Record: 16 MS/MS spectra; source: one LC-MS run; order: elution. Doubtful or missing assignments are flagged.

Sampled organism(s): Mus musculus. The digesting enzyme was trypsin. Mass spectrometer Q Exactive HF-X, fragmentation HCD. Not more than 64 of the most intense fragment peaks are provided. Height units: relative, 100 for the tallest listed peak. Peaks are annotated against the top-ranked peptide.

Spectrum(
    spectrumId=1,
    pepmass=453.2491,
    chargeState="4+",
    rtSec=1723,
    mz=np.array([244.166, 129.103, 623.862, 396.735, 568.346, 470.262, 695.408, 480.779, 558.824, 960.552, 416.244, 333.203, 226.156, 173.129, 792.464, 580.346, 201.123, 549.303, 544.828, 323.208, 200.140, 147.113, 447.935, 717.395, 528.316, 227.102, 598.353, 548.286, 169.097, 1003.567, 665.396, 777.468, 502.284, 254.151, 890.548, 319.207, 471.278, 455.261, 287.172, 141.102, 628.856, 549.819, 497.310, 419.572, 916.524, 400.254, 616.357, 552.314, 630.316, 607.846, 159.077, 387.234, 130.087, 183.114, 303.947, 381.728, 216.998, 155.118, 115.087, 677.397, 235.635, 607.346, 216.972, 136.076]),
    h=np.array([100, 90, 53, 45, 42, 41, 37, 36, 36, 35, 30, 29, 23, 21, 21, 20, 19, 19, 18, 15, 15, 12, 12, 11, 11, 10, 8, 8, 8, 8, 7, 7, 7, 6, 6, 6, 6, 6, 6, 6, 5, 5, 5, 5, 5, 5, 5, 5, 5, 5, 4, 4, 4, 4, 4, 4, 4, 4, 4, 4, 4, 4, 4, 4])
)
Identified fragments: none made
Rank 1: no confident match

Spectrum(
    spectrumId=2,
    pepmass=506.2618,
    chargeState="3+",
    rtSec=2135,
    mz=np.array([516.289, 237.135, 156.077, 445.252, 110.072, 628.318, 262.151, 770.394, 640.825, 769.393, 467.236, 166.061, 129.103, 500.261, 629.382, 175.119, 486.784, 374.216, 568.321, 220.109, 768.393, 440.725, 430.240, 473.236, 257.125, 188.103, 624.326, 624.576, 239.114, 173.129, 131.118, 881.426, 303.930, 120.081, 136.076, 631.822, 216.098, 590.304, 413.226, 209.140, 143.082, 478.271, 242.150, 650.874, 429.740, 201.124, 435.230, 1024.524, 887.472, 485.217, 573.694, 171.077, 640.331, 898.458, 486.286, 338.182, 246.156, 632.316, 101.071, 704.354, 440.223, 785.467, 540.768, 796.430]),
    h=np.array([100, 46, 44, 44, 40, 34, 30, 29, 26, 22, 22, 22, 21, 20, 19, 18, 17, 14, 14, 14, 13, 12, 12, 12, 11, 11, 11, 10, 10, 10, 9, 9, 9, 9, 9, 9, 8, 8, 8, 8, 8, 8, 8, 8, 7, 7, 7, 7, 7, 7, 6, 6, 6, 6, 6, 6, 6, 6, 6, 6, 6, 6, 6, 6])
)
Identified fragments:
156.077 y1+
257.125 y2+
485.217 y4+
540.768 y9++
590.304 y10++
640.825 y11++
473.236 y12+++
237.135 b2+
338.182 b3+
239.114 y2-H2O+
631.822 y11-H2O++
632.316 y11-NH3++
887.472 b8-NH3+
209.140 a2+
500.261 precursor-H2O+++
101.071 immonium Q
110.072 immonium H
Rank 1: VHTVVDRPQPMTH, 99%

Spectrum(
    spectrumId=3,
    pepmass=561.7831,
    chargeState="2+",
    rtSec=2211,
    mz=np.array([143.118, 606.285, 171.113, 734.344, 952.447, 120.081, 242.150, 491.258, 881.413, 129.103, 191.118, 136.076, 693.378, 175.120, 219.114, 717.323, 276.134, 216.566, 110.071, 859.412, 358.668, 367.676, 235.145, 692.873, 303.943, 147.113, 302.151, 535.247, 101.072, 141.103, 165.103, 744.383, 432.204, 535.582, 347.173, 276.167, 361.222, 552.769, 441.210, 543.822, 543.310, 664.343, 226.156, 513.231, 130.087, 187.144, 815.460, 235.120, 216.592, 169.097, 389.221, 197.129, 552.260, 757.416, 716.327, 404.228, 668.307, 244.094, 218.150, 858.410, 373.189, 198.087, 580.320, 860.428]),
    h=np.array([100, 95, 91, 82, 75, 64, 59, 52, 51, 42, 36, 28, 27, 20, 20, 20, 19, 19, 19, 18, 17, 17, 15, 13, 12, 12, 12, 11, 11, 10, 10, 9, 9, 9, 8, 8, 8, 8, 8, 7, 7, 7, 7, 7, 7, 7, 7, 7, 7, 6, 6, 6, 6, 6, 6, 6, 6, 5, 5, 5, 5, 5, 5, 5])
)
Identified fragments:
175.120 y1+
276.167 y2+
404.228 y3+
491.258 y4+
606.285 y5+
734.344 y6+
367.676 y6++
881.413 y7+
441.210 y7++
952.447 y8+
171.113 b2+
242.150 b3+
389.221 b4+
716.327 y6-H2O+
717.323 y6-NH3+
358.668 y6-H2O++
432.204 y7-H2O++
143.118 a2+
361.222 a4+
191.118 internal AF-CO
219.114 internal AF
244.094 internal QN[Deamidated]
276.134 internal FQ
347.173 internal AFQ
101.072 immonium Q
120.081 immonium F
Rank 1: AVAFQN[Deamidated]SQTR, 99%

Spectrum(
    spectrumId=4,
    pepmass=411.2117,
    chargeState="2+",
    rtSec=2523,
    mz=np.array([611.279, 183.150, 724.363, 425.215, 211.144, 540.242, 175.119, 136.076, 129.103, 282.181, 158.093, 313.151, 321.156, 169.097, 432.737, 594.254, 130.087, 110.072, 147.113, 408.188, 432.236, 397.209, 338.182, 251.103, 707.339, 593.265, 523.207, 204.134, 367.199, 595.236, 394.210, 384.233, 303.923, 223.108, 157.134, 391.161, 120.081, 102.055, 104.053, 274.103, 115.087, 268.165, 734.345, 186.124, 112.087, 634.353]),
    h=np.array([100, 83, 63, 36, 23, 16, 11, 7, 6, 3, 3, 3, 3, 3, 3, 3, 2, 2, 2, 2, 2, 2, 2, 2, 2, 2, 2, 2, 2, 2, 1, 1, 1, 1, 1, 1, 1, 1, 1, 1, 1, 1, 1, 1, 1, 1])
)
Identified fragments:
175.119 y1+
338.182 y2+
425.215 y3+
540.242 y4+
611.279 y5+
724.363 y6+
211.144 b2+
282.181 b3+
397.209 b4+
158.093 y1-NH3+
321.156 y2-NH3+
408.188 y3-NH3+
593.265 y5-H2O+
594.254 y5-NH3+
707.339 y6-NH3+
183.150 a2+
223.108 internal SY-CO
251.103 internal SY
274.103 internal ADS
112.087 immonium R-NH3
136.076 immonium Y
Rank 1: PLADSYR, 99%

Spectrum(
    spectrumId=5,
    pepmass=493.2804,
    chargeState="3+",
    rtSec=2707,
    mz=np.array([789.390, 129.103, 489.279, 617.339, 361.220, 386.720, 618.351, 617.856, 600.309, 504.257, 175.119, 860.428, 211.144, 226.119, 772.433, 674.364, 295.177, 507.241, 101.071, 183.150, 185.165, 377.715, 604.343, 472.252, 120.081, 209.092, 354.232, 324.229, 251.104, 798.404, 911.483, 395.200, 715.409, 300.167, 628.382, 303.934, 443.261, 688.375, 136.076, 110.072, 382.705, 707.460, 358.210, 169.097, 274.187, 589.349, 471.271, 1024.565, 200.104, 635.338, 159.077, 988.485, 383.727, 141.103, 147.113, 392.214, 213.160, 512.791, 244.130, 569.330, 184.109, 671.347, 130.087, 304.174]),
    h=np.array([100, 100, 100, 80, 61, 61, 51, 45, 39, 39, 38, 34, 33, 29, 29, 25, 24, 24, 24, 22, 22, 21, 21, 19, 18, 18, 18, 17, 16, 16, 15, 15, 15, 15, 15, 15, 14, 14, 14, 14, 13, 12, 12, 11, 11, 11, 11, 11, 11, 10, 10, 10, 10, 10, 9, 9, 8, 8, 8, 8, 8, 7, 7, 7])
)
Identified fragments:
147.113 y1+
392.214 y4+
507.241 y5+
635.338 y6+
798.404 y7+
911.483 y8+
1024.565 y9+
512.791 y9++
569.330 y10++
617.856 y11++
244.130 b2+
129.103 y1-H2O+
130.087 y1-NH3+
226.119 b2-H2O+
136.076 immonium Y
Rank 1: DKPLIIYKN[Deamidated]GTSK, 90%

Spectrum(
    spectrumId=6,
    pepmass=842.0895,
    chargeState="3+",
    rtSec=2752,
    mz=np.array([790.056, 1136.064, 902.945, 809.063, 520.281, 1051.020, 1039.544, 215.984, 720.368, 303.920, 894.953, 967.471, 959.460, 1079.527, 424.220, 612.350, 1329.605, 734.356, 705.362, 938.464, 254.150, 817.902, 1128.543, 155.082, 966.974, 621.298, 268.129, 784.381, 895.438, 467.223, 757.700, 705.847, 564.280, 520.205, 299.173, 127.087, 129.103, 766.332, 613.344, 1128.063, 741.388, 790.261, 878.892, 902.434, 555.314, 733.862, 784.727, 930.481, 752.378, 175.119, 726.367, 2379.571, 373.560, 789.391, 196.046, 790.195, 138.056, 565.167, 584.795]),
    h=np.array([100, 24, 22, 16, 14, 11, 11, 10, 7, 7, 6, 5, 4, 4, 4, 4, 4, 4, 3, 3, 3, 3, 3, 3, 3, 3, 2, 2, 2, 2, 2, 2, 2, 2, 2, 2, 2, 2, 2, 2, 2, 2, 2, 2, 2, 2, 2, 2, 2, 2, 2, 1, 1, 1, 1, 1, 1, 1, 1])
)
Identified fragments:
175.119 y1+
612.350 y6+
741.388 y7+
1039.544 y10+
520.281 y10++
584.795 y11++
705.362 y14++
733.862 y15++
817.902 y17++
902.945 y19++
938.464 y20++
966.974 y21++
1051.020 y23++
1079.527 y24++
1136.064 y25++
757.700 y25+++
790.056 y26+++
809.063 y27+++
254.150 b3+
424.220 b5+
720.368 b9+
129.103 a2+
268.129 internal GPP[Oxidation]
299.173 internal P[Oxidation]GK
467.223 internal P[Oxidation]GPAGA
967.471 y21++ iso1
Rank 1: VGPP[Oxidation]GPAGAP[Oxidation]GPAGP[Oxidation]AGEP[Oxidation]GKEGPP[Oxidation]GLR, 70%

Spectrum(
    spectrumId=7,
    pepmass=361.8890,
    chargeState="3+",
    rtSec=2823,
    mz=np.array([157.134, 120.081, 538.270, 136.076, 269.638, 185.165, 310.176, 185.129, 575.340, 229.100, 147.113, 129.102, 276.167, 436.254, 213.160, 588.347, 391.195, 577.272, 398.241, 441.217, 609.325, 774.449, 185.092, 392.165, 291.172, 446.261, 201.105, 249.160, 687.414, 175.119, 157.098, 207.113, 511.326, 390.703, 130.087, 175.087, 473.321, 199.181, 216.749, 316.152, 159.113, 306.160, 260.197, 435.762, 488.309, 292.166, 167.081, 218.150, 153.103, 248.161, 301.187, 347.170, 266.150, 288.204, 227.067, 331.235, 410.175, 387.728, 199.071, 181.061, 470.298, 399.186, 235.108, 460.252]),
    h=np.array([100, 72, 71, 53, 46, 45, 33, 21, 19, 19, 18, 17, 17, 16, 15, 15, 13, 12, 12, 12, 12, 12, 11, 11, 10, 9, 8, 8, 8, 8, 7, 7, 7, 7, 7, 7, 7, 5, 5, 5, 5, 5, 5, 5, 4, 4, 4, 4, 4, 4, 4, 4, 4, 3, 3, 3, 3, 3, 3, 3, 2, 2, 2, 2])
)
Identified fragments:
147.113 y1+
473.321 y4+
588.347 y5+
687.414 y6+
774.449 y7+
387.728 y7++
436.254 y8++
291.172 y8+++
213.160 b2+
129.102 y1-H2O+
130.087 y1-NH3+
185.165 a2+
Rank 1: LVPSVN[Deamidated]GIRK, 90%

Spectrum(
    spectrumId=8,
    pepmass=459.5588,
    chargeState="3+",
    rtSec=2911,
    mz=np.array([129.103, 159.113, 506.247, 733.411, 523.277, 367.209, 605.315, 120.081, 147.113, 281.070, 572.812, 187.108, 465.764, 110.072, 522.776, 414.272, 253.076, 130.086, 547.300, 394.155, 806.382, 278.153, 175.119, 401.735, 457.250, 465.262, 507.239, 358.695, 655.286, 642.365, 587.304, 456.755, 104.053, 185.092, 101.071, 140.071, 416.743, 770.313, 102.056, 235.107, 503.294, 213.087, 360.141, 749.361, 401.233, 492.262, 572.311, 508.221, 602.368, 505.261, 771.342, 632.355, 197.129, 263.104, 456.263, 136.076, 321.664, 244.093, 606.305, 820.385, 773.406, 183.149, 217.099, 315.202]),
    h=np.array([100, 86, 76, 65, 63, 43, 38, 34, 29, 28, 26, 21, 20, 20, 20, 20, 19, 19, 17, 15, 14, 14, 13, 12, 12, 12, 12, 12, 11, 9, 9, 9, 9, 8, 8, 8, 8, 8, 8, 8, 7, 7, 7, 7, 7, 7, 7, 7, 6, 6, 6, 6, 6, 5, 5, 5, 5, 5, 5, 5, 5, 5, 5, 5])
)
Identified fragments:
147.113 y1+
505.261 y4+
321.664 y5++
492.262 y8++
281.070 b2+
394.155 b3+
507.239 b4+
606.305 b5+
129.103 y1-H2O+
130.086 y1-NH3+
253.076 a2+
101.071 immonium Q
102.056 immonium E
110.072 immonium H
Rank 1: C[Pyro-carbamidomethyl]HLLVEHETQK, 40%

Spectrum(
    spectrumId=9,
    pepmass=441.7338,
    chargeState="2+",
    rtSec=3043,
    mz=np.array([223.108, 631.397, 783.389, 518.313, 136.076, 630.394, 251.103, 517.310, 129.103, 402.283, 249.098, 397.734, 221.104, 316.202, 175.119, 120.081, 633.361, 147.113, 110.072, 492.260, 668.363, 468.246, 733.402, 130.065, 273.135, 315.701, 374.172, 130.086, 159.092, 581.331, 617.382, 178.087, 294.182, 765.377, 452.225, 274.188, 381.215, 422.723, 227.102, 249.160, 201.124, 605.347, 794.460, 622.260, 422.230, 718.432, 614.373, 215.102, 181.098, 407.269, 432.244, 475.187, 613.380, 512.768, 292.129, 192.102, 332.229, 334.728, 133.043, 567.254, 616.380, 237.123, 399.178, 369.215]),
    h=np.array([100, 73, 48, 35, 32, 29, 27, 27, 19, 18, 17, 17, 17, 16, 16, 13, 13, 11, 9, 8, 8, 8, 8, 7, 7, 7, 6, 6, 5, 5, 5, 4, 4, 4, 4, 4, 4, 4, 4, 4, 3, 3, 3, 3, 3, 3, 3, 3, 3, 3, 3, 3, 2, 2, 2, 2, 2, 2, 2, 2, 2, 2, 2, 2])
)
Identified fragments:
147.113 y1+
294.182 y2+
381.215 y3+
468.246 y4+
581.331 y5+
668.363 y6+
783.389 y7+
215.102 b2+
129.103 y1-H2O+
130.086 y1-NH3+
765.377 y7-H2O+
120.081 immonium F
Rank 1: VN[Deamidated]SLSSFK, 99%

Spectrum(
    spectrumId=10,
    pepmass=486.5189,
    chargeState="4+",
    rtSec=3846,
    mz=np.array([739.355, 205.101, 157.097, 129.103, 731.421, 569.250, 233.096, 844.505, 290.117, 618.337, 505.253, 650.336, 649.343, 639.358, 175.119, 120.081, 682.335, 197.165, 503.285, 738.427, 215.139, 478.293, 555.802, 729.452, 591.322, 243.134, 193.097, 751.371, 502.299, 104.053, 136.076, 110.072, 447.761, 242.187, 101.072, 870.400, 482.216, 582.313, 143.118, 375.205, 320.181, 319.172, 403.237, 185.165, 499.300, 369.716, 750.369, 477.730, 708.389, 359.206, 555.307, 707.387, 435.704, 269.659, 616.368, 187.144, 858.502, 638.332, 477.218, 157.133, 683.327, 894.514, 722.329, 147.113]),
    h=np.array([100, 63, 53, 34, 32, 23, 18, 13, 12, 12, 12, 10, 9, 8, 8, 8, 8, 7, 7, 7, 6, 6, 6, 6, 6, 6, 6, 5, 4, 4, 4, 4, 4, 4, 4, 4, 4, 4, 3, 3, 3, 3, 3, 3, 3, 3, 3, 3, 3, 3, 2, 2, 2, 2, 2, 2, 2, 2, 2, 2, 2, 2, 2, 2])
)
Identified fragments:
175.119 y1+
403.237 y3+
502.299 y4+
639.358 y5+
320.181 y5++
738.427 y6+
369.716 y6++
894.514 y8+
447.761 y8++
555.802 y10++
591.322 y11++
649.343 b6+
582.313 y11-H2O++
185.165 a2+
101.072 immonium Q
110.072 immonium H
Rank 1: VIHGNQIATN[Deamidated]GVVHVIDR, 85%

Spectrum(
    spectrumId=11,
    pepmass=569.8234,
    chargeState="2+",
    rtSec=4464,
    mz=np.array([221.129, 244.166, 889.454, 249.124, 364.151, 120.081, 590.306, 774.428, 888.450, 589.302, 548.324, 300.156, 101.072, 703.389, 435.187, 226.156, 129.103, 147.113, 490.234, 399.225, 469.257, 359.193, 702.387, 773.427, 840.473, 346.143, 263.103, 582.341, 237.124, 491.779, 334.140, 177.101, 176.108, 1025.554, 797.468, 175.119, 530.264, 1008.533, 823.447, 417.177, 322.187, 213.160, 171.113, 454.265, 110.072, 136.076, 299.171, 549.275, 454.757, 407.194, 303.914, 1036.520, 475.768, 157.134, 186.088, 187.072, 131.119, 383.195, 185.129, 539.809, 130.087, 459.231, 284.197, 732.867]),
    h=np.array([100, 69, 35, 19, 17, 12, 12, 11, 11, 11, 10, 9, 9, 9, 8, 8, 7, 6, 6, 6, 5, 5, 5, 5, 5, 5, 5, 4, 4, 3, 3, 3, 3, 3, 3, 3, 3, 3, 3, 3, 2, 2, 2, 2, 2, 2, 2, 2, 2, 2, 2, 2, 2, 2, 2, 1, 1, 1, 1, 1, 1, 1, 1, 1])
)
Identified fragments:
175.119 y1+
322.187 y2+
469.257 y3+
582.341 y4+
840.473 y6+
1025.554 y8+
171.113 b2+
299.171 b3+
823.447 y6-NH3+
475.768 y7-H2O++
1008.533 y8-NH3+
101.072 immonium Q
120.081 immonium F
Rank 1: IGQSK[Carbamyl]IFFR, 40%

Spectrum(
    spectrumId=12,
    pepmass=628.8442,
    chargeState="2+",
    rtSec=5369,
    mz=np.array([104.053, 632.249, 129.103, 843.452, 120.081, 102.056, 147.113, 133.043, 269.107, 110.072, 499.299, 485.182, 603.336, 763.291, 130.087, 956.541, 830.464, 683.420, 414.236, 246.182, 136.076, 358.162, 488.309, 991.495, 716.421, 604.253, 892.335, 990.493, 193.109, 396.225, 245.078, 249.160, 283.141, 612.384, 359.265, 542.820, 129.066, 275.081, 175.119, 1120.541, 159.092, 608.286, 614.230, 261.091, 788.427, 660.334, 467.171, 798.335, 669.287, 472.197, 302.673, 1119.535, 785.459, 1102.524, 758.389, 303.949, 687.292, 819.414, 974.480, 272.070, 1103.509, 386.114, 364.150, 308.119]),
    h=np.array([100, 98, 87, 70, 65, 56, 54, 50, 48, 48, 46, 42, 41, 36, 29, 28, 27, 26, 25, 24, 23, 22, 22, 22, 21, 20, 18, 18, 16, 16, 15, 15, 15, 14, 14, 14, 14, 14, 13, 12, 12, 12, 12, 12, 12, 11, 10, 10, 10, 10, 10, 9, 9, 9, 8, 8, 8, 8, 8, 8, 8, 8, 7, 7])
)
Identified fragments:
175.119 y1+
499.299 y4+
612.384 y5+
683.420 y6+
843.452 y7+
956.541 y8+
542.820 y9++
414.236 b4+
758.389 b7+
283.141 b3-H2O+
396.225 b4-H2O+
133.043 immonium C(cam)
Rank 1: GDKLC[Carbamidomethyl]AIPNLR, 99%

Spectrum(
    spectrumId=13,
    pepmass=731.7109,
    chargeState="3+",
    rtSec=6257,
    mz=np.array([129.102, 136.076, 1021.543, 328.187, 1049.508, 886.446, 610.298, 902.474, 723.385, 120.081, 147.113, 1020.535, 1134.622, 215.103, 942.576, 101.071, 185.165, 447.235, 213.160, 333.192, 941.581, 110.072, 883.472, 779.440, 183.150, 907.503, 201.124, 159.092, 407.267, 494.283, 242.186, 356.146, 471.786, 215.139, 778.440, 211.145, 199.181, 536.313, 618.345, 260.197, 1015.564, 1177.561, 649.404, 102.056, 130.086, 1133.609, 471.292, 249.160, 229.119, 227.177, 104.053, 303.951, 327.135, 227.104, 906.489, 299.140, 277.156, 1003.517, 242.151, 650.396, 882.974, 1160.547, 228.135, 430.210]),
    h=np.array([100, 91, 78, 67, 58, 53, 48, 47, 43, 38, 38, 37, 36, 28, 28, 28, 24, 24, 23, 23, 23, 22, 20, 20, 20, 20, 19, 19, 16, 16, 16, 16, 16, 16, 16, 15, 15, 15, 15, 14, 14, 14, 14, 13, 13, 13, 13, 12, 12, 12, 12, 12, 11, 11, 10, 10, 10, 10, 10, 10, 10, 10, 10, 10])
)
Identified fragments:
147.113 y1+
333.192 y2+
447.235 y3+
610.298 y4+
723.385 y5+
886.446 y6+
1049.508 y7+
1177.561 y8+
242.186 b2+
902.474 b9+
1015.564 b10+
129.102 y1-H2O+
130.086 y1-NH3+
430.210 y3-NH3+
1160.547 y8-NH3+
228.135 internal GIG
101.071 immonium Q
120.081 immonium F
136.076 immonium Y
159.092 immonium W
Rank 1: LKFGIGDGNLQYYLYNWK selected as M+1, 99%

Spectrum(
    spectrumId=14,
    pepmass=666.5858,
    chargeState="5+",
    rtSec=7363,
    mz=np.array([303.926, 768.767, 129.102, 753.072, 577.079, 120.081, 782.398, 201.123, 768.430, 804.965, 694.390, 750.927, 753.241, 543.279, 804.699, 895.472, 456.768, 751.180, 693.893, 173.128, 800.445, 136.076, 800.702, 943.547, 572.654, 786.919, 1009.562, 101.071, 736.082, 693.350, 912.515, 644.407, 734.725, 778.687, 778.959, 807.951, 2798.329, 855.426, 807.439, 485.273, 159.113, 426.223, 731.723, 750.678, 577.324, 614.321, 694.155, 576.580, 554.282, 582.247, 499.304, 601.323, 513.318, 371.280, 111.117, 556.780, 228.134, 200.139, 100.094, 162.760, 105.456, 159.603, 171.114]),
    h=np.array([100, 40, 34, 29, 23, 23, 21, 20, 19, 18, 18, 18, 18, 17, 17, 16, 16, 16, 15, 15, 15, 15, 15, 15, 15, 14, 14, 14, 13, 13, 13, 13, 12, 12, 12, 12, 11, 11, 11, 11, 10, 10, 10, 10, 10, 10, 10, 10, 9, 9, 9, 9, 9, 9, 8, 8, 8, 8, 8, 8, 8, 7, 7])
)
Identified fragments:
426.223 y3+
554.282 y4+
782.398 y6+
895.472 y7+
736.082 y19+++
768.430 y20+++
201.123 b2+
912.515 b8+
456.768 b8++
513.318 b9++
173.128 a2+
101.071 immonium Q
120.081 immonium F
768.767 y20+++ iso1
Rank 1: LSQNLISRIPPGVFSKLENLLLLDLQHNR selected as M+1, 85%

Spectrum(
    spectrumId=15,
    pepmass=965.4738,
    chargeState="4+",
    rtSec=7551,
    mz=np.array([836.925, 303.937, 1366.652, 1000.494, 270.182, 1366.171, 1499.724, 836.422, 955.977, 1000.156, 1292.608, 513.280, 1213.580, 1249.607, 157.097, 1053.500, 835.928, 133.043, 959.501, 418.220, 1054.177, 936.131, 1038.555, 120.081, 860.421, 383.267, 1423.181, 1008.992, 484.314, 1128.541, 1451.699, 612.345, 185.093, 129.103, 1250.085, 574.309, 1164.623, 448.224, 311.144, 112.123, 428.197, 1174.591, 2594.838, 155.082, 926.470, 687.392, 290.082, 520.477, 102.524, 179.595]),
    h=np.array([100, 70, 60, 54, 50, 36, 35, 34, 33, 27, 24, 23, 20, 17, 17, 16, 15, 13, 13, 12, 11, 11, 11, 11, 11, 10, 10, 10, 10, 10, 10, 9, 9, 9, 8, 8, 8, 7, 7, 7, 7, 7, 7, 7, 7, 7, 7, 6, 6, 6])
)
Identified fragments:
1128.541 y18++
1213.580 y20++
1292.608 y22++
1366.171 y23++
1499.724 y26++
1000.156 y26+++
1053.500 y27+++
157.097 b2+
270.182 b3+
383.267 b4+
484.314 b5+
860.421 b8+
1000.494 b28+++
1423.181 b27-NH3++
129.103 a2+
428.197 internal C[Carbamidomethyl]PGI
120.081 immonium F
133.043 immonium C(cam)
Rank 1: GVILTSEC[Carbamidomethyl]PGIFSAGLDLLEMYGRNPAHYAEYWK selected as M+1, 90%

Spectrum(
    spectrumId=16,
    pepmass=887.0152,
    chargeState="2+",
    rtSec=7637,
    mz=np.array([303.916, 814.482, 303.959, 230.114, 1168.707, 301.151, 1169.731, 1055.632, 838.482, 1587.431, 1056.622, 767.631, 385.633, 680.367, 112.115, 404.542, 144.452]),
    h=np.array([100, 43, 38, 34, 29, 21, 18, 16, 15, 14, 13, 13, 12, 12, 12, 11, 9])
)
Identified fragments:
814.482 y7+
1055.632 y9+
1168.707 y10+
230.114 b2+
301.151 b3+
Rank 1: TQAFGVLLQPLAC[Carbamidomethyl]ILK selected as M+1, 90%